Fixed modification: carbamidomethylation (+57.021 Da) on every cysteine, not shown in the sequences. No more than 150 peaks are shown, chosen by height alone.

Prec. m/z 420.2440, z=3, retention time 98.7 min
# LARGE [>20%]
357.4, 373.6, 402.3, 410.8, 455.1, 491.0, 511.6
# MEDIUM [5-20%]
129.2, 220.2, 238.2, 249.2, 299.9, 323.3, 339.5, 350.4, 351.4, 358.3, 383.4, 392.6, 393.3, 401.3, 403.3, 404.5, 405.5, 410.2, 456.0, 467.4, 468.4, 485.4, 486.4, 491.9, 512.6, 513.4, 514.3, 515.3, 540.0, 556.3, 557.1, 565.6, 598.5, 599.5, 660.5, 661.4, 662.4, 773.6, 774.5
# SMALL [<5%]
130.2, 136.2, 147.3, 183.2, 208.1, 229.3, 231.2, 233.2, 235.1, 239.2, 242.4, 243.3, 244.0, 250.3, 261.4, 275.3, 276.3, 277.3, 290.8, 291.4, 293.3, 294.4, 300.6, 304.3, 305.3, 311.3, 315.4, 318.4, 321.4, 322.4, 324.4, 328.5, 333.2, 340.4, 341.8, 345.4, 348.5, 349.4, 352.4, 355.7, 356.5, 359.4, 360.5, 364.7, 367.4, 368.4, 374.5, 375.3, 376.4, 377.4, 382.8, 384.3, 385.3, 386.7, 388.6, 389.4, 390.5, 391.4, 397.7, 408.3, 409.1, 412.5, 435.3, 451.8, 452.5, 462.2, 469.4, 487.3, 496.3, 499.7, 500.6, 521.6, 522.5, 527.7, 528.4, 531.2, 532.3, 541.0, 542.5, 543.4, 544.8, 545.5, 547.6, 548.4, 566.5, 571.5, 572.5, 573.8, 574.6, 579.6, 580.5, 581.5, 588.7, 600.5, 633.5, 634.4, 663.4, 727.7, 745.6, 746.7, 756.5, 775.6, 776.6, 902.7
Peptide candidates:
* KISKGCEVPLK (95%)
Modified residues: only the fixed ones; Chemical formula: C55H99N15O16S; Monoisotopic mass: 1257.7115 Da; Intensity explained: 13%; Organism: Homo sapiens; Residues whose order the peaks leave open: I2-G5, C6-E7, P9-K11
Ions assigned:
m/z 373.6: y6²⁺
m/z 402.3: b7²⁺
m/z 357.4: y3
m/z 565.6: y10²⁺
m/z 514.3: b5
m/z 358.3: y3 13C
m/z 515.3: b5 13C

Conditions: Species of origin: Homo sapiens. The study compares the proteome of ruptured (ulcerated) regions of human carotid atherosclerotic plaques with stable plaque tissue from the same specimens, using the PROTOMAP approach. Experimental condition: material: carotid atherosclerotic plaque tissue; clinical group: carotid atherosclerosis; method: SDS-PAGE in-gel tryptic digest, label-free LC-MS/MS; fraction: gel band 6. Digestion protease: trypsin. Fragmentation used: CID. Fragment masses are of low resolution, good to about 0.5 m/z.